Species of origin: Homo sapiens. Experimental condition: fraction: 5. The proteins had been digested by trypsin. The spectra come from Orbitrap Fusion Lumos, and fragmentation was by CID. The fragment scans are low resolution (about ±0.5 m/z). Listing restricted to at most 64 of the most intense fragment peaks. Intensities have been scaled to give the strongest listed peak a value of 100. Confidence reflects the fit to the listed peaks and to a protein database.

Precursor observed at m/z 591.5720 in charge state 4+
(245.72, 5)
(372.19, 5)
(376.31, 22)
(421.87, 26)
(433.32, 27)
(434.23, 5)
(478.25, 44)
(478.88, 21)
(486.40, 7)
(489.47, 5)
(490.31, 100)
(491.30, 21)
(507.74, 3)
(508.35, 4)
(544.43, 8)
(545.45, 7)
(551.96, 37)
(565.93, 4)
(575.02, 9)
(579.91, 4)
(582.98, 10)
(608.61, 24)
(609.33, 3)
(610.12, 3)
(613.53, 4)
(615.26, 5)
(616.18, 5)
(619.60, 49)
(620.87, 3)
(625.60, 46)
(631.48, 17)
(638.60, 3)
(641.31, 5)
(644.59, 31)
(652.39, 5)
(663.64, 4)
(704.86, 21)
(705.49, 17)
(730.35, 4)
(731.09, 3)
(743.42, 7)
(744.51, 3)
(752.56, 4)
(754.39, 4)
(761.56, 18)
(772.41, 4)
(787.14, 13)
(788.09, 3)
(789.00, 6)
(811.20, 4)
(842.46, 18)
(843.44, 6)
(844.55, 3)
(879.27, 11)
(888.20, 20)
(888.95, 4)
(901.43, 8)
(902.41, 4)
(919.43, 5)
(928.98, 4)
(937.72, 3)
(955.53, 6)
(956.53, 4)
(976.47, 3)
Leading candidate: [TMT6plex]-ANAPC[Carbamidomethyl]VIFIDELDSVGGK[TMT6plex] 99%
Elemental formula: C99[13C]8H173N23[15N]2O32S
Theoretical neutral mass: 2362.2608 Da
Error: -0.8 ppm
Bond coverage: 12 of 17
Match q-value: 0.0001
Observed mass: 2362.259 Da
Residues whose order the peaks leave open: A1-A3, P4-C5, D10-E11, D13-S14
What each peak is:
245.72  y(3)++
376.31  y(1)
421.87  b(6)++
433.32  y(2)
434.23  y(2) 13C
478.25  b(7)++
486.40  b(3)
490.31  y(3)
491.30  y(3) 13C
551.96  b(8)++
575.02  y(9)++
608.61  b(9)++
631.48  y(10)++
704.86  y(11)++
730.35  b(11)++
743.42  b(5)
744.51  b(5) 13C
761.56  y(12)++
787.14  b(12)++
842.46  b(6)
843.44  b(6) 13C
888.20  b(14)++
955.53  b(7)
956.53  b(7) 13C